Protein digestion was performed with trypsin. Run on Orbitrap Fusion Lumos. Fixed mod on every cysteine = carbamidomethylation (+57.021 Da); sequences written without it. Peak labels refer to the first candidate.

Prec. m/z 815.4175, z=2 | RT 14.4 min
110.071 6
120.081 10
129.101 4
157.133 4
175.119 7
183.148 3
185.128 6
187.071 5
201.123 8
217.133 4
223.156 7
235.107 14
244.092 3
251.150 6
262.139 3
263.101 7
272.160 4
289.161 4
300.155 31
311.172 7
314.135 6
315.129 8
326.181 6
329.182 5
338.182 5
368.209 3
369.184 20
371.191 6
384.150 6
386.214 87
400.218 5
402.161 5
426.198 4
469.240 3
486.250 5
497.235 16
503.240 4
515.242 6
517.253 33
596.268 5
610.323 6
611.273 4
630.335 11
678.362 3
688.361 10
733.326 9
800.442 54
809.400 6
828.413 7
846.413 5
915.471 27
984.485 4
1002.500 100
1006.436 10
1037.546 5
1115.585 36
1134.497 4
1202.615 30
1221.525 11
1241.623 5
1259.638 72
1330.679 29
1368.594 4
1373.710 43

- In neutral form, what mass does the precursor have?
  Using (m/z − 1.00728) × 2, the mass is 1628.820 Da.

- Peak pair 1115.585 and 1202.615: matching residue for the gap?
  The gap comes to 87.030. The residue that fits is serine (S), residue mass 87.032.

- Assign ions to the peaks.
  y(1) +R = 175.12; y(3) +GG = 289.16; y(4) +P = 386.21; y(5) +M = 517.25; y(6) +L = 630.34; y(8) +LG = 800.44; y(9) +D = 915.47; y(10) +S = 1002.50; y(11) +I = 1115.59; y(12) +S = 1202.62; y(13) +G = 1259.64; y(14) +A = 1330.68; b(2) +AD = 187.07; b(3) +I = 300.16; b(4) +A = 371.19; b(6) +GS = 515.24; y(4)-NH3 = 369.18; y(10)-H2O = 984.49; y(13)-H2O = 1241.62; b(6)-H2O = 497.24; b(7)-H2O = 610.32; a(3) = 272.16; int IA-CO = 157.13; int IA = 185.13; int SI = 201.12; int IAGS = 329.18

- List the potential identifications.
  ADIAGSISDLGLMPGGR 99%

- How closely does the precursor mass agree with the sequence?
  The error is +0.8 ppm, given a calculated m/z of 815.4169.